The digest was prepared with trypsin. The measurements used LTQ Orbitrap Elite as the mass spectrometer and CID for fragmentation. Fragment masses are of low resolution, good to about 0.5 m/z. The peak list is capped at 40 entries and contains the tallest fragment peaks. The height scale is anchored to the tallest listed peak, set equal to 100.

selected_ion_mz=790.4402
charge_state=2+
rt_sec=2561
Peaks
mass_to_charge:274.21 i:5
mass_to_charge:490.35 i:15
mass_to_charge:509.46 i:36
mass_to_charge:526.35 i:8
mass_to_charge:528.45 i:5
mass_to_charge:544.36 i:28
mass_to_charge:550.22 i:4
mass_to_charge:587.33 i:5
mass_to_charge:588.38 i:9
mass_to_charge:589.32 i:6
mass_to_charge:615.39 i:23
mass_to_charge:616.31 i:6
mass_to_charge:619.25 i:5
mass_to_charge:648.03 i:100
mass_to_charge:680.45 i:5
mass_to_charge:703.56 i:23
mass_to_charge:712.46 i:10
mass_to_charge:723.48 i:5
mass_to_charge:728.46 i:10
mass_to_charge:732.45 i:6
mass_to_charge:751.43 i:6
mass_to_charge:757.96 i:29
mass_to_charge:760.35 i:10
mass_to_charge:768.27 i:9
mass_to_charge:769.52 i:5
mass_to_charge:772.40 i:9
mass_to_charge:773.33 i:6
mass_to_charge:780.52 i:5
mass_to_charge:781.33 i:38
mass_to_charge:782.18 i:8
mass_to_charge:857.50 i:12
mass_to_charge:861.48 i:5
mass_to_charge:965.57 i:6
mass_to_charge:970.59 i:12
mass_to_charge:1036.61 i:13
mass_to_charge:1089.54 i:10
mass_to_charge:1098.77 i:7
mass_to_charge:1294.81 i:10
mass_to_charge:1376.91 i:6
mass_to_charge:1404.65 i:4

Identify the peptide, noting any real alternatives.
GVEPVQLEIAPKDGK (very strong)

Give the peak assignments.
544.36 y5, 615.39 y6, 728.46 y7, 857.50 y8, 970.59 y9, 1098.77 y10, 1294.81 y12, 648.03 y12^2, 712.46 y13^2, 723.48 b7, 965.57 b9, 1036.61 b10, 1376.91 b13, 526.35 y5-H2O, 703.56 y13-H2O^2, 781.33 precursor-H2O^2, 616.31 y6 iso1

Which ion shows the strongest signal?
Ion y12^2 is the peak at m/z 648.03: the last 12 residues (PVQLEIAPKDGK), charge 2+.

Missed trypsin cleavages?
1: after K12.